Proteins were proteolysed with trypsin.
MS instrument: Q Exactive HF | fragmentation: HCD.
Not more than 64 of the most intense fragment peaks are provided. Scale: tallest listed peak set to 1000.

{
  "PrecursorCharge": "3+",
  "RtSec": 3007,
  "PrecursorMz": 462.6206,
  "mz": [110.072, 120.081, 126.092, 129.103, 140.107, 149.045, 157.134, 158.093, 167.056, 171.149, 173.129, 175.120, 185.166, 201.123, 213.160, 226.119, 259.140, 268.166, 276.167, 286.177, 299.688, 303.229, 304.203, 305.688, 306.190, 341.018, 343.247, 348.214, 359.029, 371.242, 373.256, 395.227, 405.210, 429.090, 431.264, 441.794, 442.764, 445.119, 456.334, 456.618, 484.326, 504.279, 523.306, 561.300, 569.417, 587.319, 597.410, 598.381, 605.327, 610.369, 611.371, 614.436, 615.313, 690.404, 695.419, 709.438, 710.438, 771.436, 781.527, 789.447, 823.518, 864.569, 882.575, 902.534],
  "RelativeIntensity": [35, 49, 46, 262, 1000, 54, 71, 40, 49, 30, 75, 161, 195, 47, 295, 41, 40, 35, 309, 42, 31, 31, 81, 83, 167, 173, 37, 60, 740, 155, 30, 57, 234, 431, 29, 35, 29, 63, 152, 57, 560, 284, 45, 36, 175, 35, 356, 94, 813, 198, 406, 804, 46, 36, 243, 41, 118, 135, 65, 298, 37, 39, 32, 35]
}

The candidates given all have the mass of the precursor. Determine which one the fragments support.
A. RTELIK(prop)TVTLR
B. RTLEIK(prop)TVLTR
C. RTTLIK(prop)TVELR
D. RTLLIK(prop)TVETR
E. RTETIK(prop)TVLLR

D: RTLLIK(prop)TVETR.

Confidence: 0.90
Identified fragments:
158.093  y1-NH3
175.120  y1
259.140  y2-NH3
276.167  y2
343.247  a3
371.242  b3
395.227  y6^2
405.210  y3
441.794  b7^2
442.764  y7-H2O^2
456.334  a4
456.618  p-H2O^3
484.326  b4
504.279  y4
569.417  a5
587.319  y5-H2O
597.410  b5
605.327  y5
771.436  y6-H2O
781.527  b6
789.447  y6
864.569  b7-H2O
882.575  b7
902.534  y7